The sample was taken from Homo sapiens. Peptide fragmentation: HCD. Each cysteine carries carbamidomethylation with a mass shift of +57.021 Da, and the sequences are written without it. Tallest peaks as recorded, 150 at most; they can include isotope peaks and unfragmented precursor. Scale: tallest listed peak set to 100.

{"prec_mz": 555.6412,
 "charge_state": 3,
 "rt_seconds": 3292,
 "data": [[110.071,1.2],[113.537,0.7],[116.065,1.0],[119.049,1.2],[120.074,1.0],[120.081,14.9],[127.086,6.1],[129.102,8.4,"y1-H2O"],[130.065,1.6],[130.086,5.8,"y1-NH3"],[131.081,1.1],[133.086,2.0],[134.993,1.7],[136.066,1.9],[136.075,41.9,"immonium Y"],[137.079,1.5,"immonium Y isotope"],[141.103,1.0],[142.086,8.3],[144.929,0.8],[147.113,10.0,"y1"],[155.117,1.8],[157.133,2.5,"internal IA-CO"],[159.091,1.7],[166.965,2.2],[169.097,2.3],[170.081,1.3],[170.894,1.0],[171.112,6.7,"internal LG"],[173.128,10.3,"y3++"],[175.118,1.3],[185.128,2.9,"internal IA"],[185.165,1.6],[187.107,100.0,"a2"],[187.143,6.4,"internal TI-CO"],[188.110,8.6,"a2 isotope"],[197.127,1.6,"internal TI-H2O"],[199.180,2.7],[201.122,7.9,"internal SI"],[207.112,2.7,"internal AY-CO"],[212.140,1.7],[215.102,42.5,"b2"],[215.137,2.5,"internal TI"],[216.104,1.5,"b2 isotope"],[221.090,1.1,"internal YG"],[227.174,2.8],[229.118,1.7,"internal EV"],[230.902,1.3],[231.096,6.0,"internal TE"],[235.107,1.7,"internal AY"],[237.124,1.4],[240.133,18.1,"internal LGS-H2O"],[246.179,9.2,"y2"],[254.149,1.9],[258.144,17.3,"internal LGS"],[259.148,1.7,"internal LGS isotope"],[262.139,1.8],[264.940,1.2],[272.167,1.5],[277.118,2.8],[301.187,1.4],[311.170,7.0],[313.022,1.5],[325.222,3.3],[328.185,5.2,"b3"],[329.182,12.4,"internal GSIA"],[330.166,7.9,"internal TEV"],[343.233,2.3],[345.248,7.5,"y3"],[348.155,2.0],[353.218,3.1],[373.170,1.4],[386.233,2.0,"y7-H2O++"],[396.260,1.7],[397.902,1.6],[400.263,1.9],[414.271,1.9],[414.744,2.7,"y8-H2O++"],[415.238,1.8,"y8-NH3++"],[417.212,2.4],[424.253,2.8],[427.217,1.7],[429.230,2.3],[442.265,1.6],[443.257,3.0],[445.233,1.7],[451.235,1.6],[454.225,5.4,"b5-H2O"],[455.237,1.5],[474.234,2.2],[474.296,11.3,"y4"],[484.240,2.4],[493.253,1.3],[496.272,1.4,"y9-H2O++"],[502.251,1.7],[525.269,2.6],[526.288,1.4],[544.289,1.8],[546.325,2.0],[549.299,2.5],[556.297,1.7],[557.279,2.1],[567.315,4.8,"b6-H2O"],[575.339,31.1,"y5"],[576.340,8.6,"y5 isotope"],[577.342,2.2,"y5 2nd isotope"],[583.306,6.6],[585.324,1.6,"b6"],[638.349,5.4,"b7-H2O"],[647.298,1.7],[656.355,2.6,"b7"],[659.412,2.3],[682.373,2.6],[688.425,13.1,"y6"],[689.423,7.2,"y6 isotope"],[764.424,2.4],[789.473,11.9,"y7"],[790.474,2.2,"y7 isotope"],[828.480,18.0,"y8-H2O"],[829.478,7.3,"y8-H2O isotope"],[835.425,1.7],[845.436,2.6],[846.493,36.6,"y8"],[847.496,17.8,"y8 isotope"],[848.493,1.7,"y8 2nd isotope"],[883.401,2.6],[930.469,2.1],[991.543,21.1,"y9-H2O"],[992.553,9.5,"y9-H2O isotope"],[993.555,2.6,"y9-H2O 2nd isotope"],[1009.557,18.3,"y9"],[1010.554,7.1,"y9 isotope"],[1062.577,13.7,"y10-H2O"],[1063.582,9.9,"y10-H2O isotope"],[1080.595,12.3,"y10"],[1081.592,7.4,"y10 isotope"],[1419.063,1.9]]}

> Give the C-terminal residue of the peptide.
Lysine, written K.

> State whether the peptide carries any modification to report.
No, none.

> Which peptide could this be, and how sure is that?
DVLGSIAYGTITEVVK
Match confidence: firm

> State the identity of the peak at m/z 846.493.
The peak at m/z 846.493 is y8: the last 8 residues (GTITEVVK), charge 1+.